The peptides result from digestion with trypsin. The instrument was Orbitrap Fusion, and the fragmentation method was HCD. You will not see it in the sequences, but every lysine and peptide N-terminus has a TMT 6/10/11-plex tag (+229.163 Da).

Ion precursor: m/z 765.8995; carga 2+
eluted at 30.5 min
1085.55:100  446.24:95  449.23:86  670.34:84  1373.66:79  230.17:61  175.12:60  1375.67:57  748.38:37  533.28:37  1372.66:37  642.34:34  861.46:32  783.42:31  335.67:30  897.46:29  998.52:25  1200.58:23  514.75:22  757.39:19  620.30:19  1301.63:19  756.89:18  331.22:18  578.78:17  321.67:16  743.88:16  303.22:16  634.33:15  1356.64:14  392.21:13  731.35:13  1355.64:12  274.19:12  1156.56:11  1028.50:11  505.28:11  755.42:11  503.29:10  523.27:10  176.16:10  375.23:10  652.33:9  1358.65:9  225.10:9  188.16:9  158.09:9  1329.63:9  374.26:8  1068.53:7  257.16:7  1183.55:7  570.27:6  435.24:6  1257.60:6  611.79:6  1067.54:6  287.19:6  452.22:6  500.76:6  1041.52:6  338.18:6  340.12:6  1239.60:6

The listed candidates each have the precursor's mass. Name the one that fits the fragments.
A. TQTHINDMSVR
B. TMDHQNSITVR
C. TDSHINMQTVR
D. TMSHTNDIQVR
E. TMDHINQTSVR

C (TDSHINMQTVR). Series b and y, matched ions: 5 for A, 8 for B, 23 for C, 5 for D and 5 for E.

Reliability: 0.99
Labelled peaks: 1085.55: y9, 446.24: b2, 449.23: b6²⁺, 670.34: b4, 230.17: tag ion, 175.12: y1, 748.38: y6, 533.28: b3, 642.34: a4, 861.46: y7, 783.42: b5, 897.46: b6, 998.52: y8, 1200.58: y10, 514.75: b7²⁺, 757.39: parent-NH3²⁺, 620.30: b9-H2O²⁺, 756.89: parent-H2O²⁺, 331.22: b1, 578.78: b8²⁺, 303.22: a1, 634.33: y5, 392.21: b5²⁺, 731.35: y6-NH3, 274.19: y2, 1156.56: b8, 1028.50: b7, 505.28: a3, 755.42: a5, 503.29: y4, 375.23: y3, 652.33: b4-H2O, 225.10: int SH, 158.09: y1-NH3, 1068.53: y9-NH3, 257.16: y2-NH3, 1183.55: y10-NH3, 570.27: b8-NH3²⁺, 1257.60: b9, 1067.54: y9-H2O, 452.22: int SHIN, 338.18: int SHI, 340.12: int DSH, 1239.60: b9-H2O